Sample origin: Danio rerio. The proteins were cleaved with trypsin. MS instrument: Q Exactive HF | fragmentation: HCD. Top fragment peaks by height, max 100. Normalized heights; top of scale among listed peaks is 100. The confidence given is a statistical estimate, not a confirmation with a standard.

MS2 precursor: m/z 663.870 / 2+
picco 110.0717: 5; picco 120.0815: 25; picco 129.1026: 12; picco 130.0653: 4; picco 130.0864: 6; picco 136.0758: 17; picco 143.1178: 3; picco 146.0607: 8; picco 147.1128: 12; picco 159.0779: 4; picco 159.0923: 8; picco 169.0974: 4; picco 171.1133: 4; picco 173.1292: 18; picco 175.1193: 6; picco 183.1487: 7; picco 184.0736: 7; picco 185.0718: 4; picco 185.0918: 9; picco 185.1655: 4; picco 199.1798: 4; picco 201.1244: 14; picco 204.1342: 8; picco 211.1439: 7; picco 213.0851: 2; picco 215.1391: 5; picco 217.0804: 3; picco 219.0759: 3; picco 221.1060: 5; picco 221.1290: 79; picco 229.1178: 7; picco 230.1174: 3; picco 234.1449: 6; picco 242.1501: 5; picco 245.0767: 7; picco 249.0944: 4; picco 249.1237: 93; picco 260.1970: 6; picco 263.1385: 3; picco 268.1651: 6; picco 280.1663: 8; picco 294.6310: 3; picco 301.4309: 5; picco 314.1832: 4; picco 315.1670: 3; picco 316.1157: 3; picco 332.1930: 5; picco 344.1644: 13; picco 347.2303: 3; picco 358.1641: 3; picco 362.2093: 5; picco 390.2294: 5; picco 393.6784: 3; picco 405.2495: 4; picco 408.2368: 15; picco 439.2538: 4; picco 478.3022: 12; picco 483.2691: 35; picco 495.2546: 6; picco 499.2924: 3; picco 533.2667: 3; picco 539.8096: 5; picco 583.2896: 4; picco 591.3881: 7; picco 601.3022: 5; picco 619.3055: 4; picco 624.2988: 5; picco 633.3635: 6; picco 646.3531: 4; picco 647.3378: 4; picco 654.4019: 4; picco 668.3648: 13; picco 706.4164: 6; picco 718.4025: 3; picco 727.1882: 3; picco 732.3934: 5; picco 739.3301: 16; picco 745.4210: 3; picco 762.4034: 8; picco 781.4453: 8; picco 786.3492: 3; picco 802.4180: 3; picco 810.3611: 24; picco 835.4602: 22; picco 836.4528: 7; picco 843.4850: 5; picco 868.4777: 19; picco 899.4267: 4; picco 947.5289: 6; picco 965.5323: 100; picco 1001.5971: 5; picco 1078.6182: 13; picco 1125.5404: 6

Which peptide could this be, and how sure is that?
1) TFLPSISSFLSK (near certain)

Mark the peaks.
{"120.0815": "immonium F", "129.1026": "y(1)-H2O", "130.0864": "y(1)-NH3", "147.1128": "y(1)", "173.1292": "internal SI-CO", "183.1487": "internal LP-CO", "185.0918": "internal PS", "201.1244": "internal SI", "211.1439": "internal LP", "221.1290": "a(2)", "234.1449": "y(2)", "249.1237": "b(2)", "347.2303": "y(3)", "362.2093": "b(3)", "483.2691": "y(9)²⁺", "539.8096": "y(10)²⁺", "619.3055": "internal PSISSF", "668.3648": "y(6)", "781.4453": "y(7)", "868.4777": "y(8)", "947.5289": "y(9)-H2O", "965.5323": "y(9)", "1078.6182": "y(10)"}

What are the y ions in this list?
y1, y2, y3, y6, y7, y8, y9 and y10.